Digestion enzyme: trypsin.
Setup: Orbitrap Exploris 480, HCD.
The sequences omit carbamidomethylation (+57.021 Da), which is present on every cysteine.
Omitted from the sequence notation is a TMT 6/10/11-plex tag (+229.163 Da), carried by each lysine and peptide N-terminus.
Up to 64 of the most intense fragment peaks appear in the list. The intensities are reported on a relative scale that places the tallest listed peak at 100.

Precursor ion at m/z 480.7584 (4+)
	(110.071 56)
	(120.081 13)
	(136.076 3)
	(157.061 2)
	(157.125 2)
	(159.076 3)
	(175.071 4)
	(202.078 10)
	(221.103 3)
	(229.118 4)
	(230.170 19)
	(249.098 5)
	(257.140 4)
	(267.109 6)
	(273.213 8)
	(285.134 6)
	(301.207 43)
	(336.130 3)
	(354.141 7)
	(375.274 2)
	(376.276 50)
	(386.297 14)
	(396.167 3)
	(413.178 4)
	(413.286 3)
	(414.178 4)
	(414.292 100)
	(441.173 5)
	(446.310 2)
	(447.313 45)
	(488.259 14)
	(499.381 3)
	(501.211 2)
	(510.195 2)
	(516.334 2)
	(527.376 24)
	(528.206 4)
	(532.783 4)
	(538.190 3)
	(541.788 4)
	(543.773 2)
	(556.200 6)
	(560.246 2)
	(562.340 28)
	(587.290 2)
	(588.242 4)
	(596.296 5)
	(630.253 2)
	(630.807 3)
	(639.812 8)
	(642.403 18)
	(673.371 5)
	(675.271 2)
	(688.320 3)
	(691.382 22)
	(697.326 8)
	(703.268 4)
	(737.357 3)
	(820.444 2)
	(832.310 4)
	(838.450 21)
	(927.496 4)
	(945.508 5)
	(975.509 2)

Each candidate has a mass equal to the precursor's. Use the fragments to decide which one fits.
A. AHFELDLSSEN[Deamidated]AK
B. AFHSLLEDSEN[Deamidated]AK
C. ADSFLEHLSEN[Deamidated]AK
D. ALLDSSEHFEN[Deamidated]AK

D: ALLDSSEHFEN[Deamidated]AK. Number of matched b and y ions: 6 for A, 6 for B, 6 for C and 17 for D.

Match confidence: 99%
Fragment assignments: immonium H (110.07), immonium F (120.08), int SS-H2O (157.06), int SS (175.07), int LD (229.12), intact tag (230.17), int EH-H2O (249.10), int HF-CO (257.14), int EH (267.11), a1 (273.21), int HF (285.13), b1 (301.21), int SEH-H2O (336.13), int SEH (354.14), y1 (376.28), a2 (386.30), int EHF-H2O (396.17), int EHF (414.18), b2 (414.29), int SSEH (441.17), y2 (447.31), y6 2+ (488.26), a3 (499.38), int SEHF (501.21), b3 (527.38), b8-H2O 2+ (532.78), b8 2+ (541.79), y7-H2O 2+ (543.77), y3 (562.34), y8-H2O 2+ (587.29), y8 2+ (596.30), y9-H2O 2+ (630.81), y9 2+ (639.81), b4 (642.40), y4-H2O (673.37), y10-H2O 2+ (688.32), y4 (691.38), y10 2+ (697.33), b11 2+ (737.36), y5-H2O (820.44), y5 (838.45), b7-H2O (927.50), b7 (945.51), y6 (975.51)